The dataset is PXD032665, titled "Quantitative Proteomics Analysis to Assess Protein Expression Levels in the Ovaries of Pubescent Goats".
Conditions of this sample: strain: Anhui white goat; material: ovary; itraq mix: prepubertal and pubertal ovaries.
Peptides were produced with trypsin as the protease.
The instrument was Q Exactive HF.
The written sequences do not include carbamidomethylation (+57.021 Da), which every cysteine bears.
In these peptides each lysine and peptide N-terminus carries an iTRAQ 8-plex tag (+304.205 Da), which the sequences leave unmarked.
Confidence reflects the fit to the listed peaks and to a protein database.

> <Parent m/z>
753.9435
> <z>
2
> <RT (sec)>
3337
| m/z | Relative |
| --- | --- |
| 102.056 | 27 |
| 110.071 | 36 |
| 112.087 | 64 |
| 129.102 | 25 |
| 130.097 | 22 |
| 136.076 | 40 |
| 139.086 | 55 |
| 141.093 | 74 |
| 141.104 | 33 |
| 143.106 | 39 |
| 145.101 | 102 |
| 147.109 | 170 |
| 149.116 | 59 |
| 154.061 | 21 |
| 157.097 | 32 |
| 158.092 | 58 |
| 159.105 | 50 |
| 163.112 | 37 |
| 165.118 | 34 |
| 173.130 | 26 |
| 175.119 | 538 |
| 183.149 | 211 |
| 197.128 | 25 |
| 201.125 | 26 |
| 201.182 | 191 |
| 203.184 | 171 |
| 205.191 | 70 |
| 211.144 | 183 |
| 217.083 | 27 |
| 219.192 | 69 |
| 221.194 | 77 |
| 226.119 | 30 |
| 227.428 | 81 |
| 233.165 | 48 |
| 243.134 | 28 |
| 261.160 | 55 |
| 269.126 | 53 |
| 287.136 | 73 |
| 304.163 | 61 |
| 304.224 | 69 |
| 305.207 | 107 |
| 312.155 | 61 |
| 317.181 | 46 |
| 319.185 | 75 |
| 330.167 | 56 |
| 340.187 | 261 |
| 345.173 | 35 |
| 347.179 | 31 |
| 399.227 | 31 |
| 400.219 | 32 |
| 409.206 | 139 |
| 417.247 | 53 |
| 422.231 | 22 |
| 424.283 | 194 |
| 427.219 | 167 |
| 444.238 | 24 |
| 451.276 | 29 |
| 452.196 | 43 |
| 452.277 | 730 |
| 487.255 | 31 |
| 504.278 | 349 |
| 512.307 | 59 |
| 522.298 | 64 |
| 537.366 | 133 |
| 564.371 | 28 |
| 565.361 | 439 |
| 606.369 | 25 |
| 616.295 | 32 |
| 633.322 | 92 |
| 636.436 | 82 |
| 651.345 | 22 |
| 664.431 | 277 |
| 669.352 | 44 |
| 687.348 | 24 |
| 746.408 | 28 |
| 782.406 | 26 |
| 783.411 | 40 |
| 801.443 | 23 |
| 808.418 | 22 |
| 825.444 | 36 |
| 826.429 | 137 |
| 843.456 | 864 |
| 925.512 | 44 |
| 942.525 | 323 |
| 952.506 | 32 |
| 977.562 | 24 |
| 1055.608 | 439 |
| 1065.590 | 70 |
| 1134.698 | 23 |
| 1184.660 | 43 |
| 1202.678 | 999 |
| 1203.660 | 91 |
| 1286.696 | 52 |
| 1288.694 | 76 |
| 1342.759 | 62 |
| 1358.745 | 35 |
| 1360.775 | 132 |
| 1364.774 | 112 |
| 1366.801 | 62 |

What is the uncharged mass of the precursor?
1505.872 Da, which is the difference m/z − 1.00728 multiplied by 2.

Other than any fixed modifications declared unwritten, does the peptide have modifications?
None to report.

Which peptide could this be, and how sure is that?
FLVPIESIER
Probability: 99%
Runners-up: none

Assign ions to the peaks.
843.456 (y7), 452.277 (b1), 175.119 (y1), 1055.608 (y9), 565.361 (b2), 504.278 (y4), 942.525 (y8), 664.431 (b3), 340.187 (PIE internal), 183.149 (PI-CO internal), 424.283 (a1), 211.144 (PI internal), 427.219 (PIES internal), 826.429 (y7-NH3), 537.366 (a2), 633.322 (y5), 636.436 (a3), 287.136 (y2-NH3), 112.087 (Imm-R-NH3), 304.163 (y2), 312.155 (IES-H2O internal), 158.092 (y1-NH3), 330.167 (IES internal), 417.247 (y3), 925.512 (y8-NH3), 825.444 (y7-H2O), 616.295 (y5-NH3), 400.219 (y3-NH3), 487.255 (y4-NH3), 243.134 (IE internal), 746.408 (y6), 102.056 (Imm-E), 217.083 (ES internal), 201.125 (SI internal), 173.130 (SI-CO internal), 197.128 (VP internal), 422.231 (y7++)